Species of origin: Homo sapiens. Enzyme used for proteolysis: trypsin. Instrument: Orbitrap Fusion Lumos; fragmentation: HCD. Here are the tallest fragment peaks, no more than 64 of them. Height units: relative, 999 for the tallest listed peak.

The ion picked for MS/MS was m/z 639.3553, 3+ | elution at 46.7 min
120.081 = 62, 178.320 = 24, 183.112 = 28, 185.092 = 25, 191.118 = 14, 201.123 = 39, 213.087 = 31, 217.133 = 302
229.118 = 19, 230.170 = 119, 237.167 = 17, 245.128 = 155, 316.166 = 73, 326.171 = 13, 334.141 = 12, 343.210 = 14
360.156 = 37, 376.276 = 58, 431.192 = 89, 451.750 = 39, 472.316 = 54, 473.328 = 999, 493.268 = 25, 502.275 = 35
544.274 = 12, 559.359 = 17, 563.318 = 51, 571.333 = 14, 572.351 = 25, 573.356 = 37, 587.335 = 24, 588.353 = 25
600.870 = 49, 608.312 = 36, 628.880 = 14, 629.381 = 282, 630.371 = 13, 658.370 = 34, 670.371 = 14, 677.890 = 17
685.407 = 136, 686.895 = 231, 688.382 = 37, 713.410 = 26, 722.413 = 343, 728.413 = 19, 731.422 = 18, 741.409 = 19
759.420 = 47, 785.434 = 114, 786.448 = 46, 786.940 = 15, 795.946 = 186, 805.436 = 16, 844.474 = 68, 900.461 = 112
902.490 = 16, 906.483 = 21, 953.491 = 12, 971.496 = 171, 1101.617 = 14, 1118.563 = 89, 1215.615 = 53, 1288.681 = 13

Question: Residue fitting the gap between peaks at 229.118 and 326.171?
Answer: Peak-to-peak difference 97.053; matches proline (P), residue mass 97.053.

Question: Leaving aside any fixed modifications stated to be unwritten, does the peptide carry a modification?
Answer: Yes, it bears a TMT 6/10/11-plex tag on K9 and a TMT 6/10/11-plex tag on K14.

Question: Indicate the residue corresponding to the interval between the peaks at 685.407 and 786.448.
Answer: Subtraction gives 101.041, which matches the residue mass of threonine (T) (101.048).

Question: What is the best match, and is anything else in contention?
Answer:
- LDPFADGGK(+229.16)TPDPK(+229.16) [99%]

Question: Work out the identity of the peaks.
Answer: imm(F) at 120.081, internal-DP-28 at 185.092, a2 at 201.123, internal-DP at 213.087, internal-PF-28 at 217.133, b2 at 229.118, tag ion at 230.170, y2^2+ at 237.167, internal-PF at 245.128, internal-PFA at 316.166, b3 at 326.171, internal-FAD at 334.141, y4^2+ at 343.210, internal-DPF at 360.156, y1 at 376.276, internal-DPFA at 431.192, y2 at 473.328, b5 at 544.274, y12^3+ at 563.318, y3-17 at 571.333, internal-GGK(+229.16)T at 573.356, internal-DGGK(+229.16) at 587.335, y3 at 588.353, y7^2+ at 600.870, y8^2+ at 629.381, y9-18^2+ at 677.890, y4 at 685.407, y9^2+ at 686.895, y10-18^2+ at 713.410, y10^2+ at 722.413, y5 at 786.448, y11-18^2+ at 786.940, y11^2+ at 795.946, y12^2+ at 844.474